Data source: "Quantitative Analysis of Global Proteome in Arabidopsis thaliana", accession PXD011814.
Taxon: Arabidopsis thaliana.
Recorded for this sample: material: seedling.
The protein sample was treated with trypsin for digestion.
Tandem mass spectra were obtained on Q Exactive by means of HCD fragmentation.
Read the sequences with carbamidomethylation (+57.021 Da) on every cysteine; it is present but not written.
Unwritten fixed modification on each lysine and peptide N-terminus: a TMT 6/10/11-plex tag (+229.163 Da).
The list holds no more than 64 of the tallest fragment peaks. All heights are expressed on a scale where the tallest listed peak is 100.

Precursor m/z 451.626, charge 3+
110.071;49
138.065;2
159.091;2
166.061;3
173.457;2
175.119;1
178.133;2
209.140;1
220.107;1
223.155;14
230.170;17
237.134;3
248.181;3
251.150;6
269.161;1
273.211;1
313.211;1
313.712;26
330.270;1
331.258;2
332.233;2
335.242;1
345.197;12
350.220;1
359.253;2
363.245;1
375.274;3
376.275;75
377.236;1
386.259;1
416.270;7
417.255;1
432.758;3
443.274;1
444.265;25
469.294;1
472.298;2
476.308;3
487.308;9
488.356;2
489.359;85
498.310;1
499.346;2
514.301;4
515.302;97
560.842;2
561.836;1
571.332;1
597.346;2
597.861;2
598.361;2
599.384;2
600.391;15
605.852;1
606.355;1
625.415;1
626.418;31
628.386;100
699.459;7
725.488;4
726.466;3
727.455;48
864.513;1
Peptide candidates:
- DVALVHIK	0.99
Molecular formula: C57[13C]8H111N13[15N]2O15
Calculated mass: 1351.8593 Da
Explained intensity: 90%
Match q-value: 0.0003
Order not fixed by the main ion series: none
Peak assignments:
628.39,b(4)
515.30,b(3)
489.36,y(2)
376.28,y(1)
110.07,imm(H)
727.46,b(5)
626.42,y(3)
313.71,y(3)^2
444.27,b(2)
230.17,whole tag
600.39,a(4)
223.16,int HI-CO
345.20,b(1)
487.31,a(3)
699.46,a(5)
416.27,a(2)
251.15,int HI
725.49,y(4)
432.76,b(6)^2
237.13,int VH
359.25,y(1)-NH3
864.51,b(6)
209.14,int VH-CO
350.22,int LVH
363.25,y(4)^2